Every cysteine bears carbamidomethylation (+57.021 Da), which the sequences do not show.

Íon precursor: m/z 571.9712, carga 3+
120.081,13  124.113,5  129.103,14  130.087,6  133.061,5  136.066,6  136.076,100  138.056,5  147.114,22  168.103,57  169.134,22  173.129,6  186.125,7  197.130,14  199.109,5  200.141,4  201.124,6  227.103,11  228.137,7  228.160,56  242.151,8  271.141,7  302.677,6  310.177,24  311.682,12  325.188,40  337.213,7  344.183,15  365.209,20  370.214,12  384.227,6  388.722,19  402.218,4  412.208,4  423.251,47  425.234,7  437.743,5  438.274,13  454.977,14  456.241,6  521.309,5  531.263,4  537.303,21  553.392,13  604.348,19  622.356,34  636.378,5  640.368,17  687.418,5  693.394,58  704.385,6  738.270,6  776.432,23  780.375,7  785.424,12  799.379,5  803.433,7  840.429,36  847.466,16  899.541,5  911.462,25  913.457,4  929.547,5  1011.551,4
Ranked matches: {"PVQLTTYAM(ox)GVNIYK": 0.99}
Mods: oxidation on M9
Precursor error: +6.4 ppm
Backbone bonds with an ion: 11 of 14
Protein's organism: Homo sapiens
Neutral mass: 1712.892 Da
Residues whose order the peaks leave open: P1-V2, N12-I13
Identified fragments: 129.103 = y1-H2O+, 130.087 = y1-NH3+, 136.076 = imm(Y), 147.114 = y1+, 169.134 = a2+, 197.130 = b2+, 200.141 = internal-VQ-CO, 228.137 = internal-VQ, 242.151 = internal-QL, 271.141 = internal-GVN, 310.177 = y2+, 325.188 = b3+, 384.227 = internal-GVNI, 412.208 = y7-NH3++, 438.274 = b4+, 456.241 = y8++, 521.309 = b5-H2O+, 537.303 = y4+, 622.356 = b6-H2O+, 636.378 = y5+, 640.368 = b6+, 693.394 = y6+, 776.432 = y7-CH4SO+, 785.424 = b7-H2O+, 803.433 = b7+, 840.429 = y7+, 847.466 = y8-CH4SO+, 911.462 = y8+

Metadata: Species: Homo sapiens. The experiment used HCD for fragmentation.